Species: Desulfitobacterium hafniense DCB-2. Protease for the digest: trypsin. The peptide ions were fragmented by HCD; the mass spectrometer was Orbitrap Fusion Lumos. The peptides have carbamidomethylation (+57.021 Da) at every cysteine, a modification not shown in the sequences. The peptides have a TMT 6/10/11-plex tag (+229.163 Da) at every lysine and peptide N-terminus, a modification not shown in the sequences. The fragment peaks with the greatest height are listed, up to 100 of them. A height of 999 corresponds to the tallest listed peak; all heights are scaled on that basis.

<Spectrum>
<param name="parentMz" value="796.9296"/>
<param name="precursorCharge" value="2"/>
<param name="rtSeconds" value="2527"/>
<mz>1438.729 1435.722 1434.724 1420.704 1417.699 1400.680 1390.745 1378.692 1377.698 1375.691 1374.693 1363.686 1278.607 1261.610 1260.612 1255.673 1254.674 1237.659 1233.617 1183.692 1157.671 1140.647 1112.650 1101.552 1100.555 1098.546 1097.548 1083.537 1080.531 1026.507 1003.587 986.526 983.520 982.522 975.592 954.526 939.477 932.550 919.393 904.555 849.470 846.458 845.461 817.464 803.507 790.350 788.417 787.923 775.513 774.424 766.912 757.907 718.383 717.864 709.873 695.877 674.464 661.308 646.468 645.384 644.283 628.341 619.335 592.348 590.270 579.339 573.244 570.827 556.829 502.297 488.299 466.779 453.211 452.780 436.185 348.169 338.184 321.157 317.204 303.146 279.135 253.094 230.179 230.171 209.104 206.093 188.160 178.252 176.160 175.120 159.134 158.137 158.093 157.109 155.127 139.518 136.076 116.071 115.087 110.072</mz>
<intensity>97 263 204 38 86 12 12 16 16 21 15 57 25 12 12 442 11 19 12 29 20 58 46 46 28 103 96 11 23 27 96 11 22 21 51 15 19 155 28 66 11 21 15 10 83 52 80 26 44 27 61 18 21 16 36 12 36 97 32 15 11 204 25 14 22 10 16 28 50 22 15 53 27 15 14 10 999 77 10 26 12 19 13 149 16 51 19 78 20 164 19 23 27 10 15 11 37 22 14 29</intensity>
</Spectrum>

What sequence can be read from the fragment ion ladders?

Precursor at m/z 796.9296 and 2+, hence neutral mass 1591.845 Da.

From the C-terminus, the y series, with water plus one proton (19.018) as its origin:
y1 175.120: +156.102 = R
y2 338.184: +163.064 = Y
y3 453.211: +115.027 = D
y4 590.270: +137.059 = H
y5 661.308: +71.038 = A
y6 790.350: +129.042 = E
y7 919.393: +129.043 = E
MH+ minus the last y ion: 673.46 = a gap, perhaps K(+229.16) + S, after taking off the terminal +229.16

We read the b series from the N-terminus, starting from a proton (1.007):
b1 317.204: +316.197 = S with the terminal +229.16
b2 674.464: +357.260 = K(+229.16)
b3 803.507: +129.043 = E
b4 932.550: +129.043 = E
b5 1003.587: +71.037 = A
b6 1140.647: +137.060 = H
b7 1255.673: +115.026 = D
End of the b ladder to MH+ - H2O: 319.17 = a gap, perhaps R + Y

SKEEAHDYR is the matched peptide, and its calculated mass is 1591.836 Da.

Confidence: near certain
Identified fragments: Imm-H 110.07, Imm-Y 136.08, y1-H2O 157.11, y1-NH3 158.09, y1 175.12, int(AH) 209.10, tag ion 230.17, int(HD) 253.09, b1 317.20, y2-NH3 321.16, y2 338.18, y3-NH3 436.19, y3 453.21, b4²⁺ 466.78, b5²⁺ 502.30, b6²⁺ 570.83, y4-NH3 573.24, y4 590.27, b7-H2O²⁺ 619.34, b7²⁺ 628.34, y5-NH3 644.28, a2 646.47, y5 661.31, b2 674.46, b8²⁺ 709.87, a3 775.51, parent-H2O²⁺ 787.92, parent-NH3²⁺ 788.42, y6 790.35, b3 803.51, a4 904.56, y7 919.39, b4 932.55, a5 975.59, b5 1003.59, a6 1112.65, b6 1140.65, b7-H2O 1237.66, b7 1255.67